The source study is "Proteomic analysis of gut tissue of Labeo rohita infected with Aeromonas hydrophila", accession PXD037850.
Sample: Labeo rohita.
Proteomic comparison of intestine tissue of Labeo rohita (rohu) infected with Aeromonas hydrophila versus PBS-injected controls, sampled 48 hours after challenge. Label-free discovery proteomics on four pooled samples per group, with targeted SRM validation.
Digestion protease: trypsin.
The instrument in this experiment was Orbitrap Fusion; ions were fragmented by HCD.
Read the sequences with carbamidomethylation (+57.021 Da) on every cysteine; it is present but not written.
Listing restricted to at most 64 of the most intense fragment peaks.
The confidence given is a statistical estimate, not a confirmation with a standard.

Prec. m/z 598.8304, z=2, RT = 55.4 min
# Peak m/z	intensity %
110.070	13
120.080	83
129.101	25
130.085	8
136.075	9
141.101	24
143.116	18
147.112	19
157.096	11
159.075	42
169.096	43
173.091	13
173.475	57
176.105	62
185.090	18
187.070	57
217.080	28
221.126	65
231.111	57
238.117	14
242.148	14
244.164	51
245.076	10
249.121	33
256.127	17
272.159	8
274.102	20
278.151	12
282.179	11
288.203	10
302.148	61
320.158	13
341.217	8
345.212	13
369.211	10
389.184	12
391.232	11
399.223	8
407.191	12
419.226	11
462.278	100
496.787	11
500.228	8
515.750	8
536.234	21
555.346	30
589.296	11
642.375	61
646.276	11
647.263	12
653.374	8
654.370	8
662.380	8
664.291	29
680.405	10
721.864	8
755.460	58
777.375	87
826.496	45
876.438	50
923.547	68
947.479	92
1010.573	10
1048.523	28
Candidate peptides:
1. DASPAISPLTPK, secure, 99%
Modifications: none | Monoisotopic mass: 1195.6449 Da | Intensity explained: 38% | Bond coverage: 9 of 11 | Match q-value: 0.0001 | Observed mass: 1195.646 Da
Assignments: {"y1-H2O": 129.10, "y1-NH3": 130.09, "y1": 147.11, "a2": 159.08, "b2": 187.07, "internal-ASP-H2O": 238.12, "y2": 244.16, "internal-ASP": 256.13, "internal-AIS": 272.16, "b3": 274.10, "internal-PAI": 282.18, "y3": 345.21, "internal-SPAI": 369.21, "internal-SPLT": 399.22, "y9(2+)": 462.28, "y10-H2O(2+)": 496.79, "y5": 555.35, "y6": 642.38, "y7": 755.46, "y8": 826.50, "y9": 923.55, "y10": 1010.57}
Looks chimeric with: FTAVIQEEMK, 2+, precursor 598.31. Ions: b2 249.12, y2 278.15, b3 320.16, y3 407.19, b4 419.23, y4 536.23, y5 664.29, y6 777.38, y7 876.44, y8 947.48, y9 1048.52